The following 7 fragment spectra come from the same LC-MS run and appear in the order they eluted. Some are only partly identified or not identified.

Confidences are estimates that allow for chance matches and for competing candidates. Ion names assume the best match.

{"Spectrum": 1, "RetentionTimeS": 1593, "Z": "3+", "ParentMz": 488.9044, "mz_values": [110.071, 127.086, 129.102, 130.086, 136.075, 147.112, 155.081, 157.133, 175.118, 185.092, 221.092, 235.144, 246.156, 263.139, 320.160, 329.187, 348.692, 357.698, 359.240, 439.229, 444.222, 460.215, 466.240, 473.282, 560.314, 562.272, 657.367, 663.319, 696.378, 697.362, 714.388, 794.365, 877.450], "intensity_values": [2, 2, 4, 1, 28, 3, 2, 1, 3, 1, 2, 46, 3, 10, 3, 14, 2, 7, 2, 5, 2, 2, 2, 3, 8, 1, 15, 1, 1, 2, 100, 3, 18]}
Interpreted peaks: no assignments
Putative peptide: no reliable match
Seems to contain ions of: VYGPSNIAR, charge 2, m/z 488.76; its peaks: 175.12 y1, 246.16 y2, 263.14 b2, 320.16 b3, 359.24 y3, 473.28 y4, 560.31 y5, 657.37 y6, 714.39 y7, 877.45 y8

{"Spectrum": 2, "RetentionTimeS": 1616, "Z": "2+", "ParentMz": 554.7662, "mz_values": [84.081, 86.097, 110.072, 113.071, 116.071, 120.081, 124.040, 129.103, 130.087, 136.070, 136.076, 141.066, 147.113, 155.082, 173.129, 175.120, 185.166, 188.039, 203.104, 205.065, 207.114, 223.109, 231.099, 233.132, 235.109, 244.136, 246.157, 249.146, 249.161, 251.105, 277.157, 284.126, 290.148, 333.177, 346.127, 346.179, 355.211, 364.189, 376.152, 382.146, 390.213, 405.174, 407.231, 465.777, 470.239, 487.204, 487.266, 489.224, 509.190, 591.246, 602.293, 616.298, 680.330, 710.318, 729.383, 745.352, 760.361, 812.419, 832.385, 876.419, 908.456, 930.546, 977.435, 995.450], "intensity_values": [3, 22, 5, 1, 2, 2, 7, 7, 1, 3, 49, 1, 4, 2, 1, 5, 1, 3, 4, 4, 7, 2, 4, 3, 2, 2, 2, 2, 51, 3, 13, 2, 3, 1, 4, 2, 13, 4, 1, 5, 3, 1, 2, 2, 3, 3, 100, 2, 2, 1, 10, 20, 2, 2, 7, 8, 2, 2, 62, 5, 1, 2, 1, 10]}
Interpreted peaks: no assignments
Putative peptide: no peptide assigned
Seems to contain ions of: AYM(ox)IPADGEK, charge 2, m/z 555.76; its peaks: 147.11 y1, 235.11 b2, 333.18 y3, 382.15 b3, 616.30 y6, 729.38 y7, 876.42 y8

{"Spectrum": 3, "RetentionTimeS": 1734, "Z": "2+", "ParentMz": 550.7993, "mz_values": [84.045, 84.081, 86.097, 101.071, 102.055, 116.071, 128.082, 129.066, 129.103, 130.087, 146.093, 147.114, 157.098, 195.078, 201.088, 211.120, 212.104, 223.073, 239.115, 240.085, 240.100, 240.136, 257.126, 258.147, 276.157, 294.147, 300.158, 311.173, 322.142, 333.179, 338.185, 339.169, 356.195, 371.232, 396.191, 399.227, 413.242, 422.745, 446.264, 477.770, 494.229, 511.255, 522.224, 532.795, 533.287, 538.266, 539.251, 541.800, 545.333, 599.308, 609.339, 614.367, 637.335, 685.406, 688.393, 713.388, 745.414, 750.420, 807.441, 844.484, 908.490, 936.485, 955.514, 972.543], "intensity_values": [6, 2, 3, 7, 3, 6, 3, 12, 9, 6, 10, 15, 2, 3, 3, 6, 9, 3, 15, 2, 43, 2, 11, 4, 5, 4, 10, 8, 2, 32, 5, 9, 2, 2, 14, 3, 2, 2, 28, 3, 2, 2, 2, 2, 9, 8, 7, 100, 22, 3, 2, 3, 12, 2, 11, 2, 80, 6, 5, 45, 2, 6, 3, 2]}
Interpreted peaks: no assignments
Putative peptide: unknown

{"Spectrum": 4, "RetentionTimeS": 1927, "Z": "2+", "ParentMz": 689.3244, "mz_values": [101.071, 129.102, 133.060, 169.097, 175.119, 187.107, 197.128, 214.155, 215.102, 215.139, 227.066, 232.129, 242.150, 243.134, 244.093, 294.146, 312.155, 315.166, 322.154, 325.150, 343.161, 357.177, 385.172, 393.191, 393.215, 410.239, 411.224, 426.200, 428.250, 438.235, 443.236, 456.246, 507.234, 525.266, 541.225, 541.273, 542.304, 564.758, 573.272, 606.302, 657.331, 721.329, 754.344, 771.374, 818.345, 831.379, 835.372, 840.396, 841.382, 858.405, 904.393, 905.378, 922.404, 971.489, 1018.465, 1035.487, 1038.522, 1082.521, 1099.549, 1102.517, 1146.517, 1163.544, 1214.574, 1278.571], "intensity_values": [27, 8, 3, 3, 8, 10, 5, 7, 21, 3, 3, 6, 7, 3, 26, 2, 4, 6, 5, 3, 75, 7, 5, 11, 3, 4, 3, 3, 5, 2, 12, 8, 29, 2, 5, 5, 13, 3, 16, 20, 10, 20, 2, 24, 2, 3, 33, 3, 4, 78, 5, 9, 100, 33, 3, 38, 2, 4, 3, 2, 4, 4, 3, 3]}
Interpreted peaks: no assignments
Putative peptide: no peptide assigned

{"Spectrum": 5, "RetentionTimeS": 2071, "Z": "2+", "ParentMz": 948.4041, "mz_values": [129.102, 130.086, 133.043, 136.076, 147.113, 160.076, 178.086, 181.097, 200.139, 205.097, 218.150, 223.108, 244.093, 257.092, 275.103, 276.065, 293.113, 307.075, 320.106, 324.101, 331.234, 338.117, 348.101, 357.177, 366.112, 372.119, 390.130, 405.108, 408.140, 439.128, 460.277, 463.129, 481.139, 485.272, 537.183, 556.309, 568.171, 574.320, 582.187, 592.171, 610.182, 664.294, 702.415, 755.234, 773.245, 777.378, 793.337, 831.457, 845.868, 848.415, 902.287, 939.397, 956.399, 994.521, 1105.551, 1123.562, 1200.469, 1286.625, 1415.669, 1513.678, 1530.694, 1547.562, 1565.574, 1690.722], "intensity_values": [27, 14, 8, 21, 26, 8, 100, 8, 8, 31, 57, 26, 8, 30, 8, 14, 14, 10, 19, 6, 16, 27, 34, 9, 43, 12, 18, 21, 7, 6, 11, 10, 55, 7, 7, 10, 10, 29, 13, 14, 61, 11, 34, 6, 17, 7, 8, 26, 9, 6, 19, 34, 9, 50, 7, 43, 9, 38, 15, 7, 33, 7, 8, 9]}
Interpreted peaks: no assignments
Putative peptide: unassigned

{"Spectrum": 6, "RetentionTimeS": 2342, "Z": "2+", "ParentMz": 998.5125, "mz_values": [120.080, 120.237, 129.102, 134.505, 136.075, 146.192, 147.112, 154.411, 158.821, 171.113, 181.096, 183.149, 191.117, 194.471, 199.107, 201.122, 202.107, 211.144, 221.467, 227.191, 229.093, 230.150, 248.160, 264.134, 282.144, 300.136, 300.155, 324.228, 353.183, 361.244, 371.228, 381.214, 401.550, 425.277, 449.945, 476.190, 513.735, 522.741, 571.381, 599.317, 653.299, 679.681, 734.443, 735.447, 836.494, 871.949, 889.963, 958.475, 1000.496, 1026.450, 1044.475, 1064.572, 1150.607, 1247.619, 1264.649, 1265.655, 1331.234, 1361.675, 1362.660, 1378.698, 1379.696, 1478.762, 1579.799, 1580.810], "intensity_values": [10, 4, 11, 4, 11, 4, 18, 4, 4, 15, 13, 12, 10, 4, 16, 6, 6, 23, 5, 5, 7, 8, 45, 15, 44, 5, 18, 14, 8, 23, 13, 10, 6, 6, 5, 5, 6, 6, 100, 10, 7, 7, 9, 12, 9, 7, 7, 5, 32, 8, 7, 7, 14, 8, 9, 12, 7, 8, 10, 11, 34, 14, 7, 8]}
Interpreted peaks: no assignments
Putative peptide: not identified
Seems to contain ions of: FAPTTVNNSNNTYPLITK, charge 2, m/z 998.01; its peaks: 147.11 y1, 248.16 y2, 361.24 y3, 571.38 y5, 734.44 y6, 1150.61 y10, 1264.65 y11, 1378.70 y12

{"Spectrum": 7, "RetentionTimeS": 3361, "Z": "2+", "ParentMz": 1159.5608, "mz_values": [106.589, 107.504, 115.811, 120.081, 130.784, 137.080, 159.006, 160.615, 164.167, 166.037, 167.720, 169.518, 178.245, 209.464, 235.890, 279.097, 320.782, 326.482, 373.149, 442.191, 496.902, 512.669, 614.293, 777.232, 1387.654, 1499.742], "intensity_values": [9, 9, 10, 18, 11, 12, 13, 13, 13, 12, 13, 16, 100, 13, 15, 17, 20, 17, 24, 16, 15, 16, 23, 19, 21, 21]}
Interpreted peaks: no assignments
Putative peptide: unidentified

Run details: Organism(s): Prevotella intermedia ATCC 25611 = DSM 20706. Sample details: strain: ATCC 25611. The protease used was trypsin. Acquisition instrument: Orbitrap Fusion Lumos.